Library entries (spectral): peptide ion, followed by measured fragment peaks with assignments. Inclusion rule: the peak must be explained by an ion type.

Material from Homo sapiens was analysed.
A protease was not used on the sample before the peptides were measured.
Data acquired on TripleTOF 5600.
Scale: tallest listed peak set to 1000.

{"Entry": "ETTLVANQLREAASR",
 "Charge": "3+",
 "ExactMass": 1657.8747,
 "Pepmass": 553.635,
 "data": [[158.087, 69, "y1-NH3+"], [175.118, 87, "y1+"], [203.099, 164, "a2+"], [213.092, 121, "b2-H2O+"], [231.104, 113, "b2+"], [245.127, 89, "y2-NH3+"], [314.136, 151, "b3-H2O+"], [399.238, 151, "internal-LRE"], [404.225, 72, "y4+"], [427.211, 209, "b4-H2O+"], [427.227, 317, "internal-ANQL"], [465.756, 62, "y8++"], [522.776, 64, "y9++"], [526.287, 187, "b5-H2O+"], [533.276, 64, "y5+"], [558.296, 759, "y10++"], [607.839, 1000, "y11++"], [664.394, 270, "y12++"], [672.350, 135, "y6-NH3+"], [714.900, 233, "y13++"], [756.392, 76, "y14-H2O++"], [765.426, 99, "y14++"], [785.431, 78, "y7-NH3+"], [913.493, 117, "y8-NH3+"], [1027.534, 62, "y9-NH3+"], [1044.559, 138, "y9+"], [1098.576, 111, "y10-NH3+"], [1115.568, 736, "y10+"], [1214.686, 595, "y11+"], [1327.746, 236, "y12+"], [1410.777, 51, "y13-H2O+"], [1428.806, 220, "y13+"]]}
Reliability: 99%